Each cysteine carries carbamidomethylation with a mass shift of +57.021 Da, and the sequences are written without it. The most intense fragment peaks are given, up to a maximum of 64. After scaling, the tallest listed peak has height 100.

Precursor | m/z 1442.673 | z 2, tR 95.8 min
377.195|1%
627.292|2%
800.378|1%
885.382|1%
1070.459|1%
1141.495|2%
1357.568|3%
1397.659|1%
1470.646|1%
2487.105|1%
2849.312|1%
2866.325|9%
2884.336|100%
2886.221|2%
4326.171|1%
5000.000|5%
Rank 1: QAVVDGETCLLDILDTAGQEEYSAMR 90%
PTMs: only the fixed ones
Chemical formula: C120H194N32O46S2
Calculated mass: 2883.3266 Da
Bond coverage: 9 of 25
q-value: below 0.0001
Observed mass: 2883.331 Da
Stretches of unproven order: Q1-V4, D5-T8, C9-I13, D15-T16, G18-Q19, Y22-S23, A24-R26
Fragment assignments: 377.195 y3, 627.292 y5, 800.378 b8, 885.382 y7, 1070.459 y9, 1141.495 y10, 1357.568 y12, 1397.659 b13-NH3, 1470.646 y13, 2487.105 y22, 2884.336 precursor

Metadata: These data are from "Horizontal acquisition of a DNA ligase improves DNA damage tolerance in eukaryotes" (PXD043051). The sample was sourced from Adineta vaga. Experimental condition: material: whole animal soluble protein extract. Protein cleavage by trypsin. Spectra were acquired on timsTOF Pro.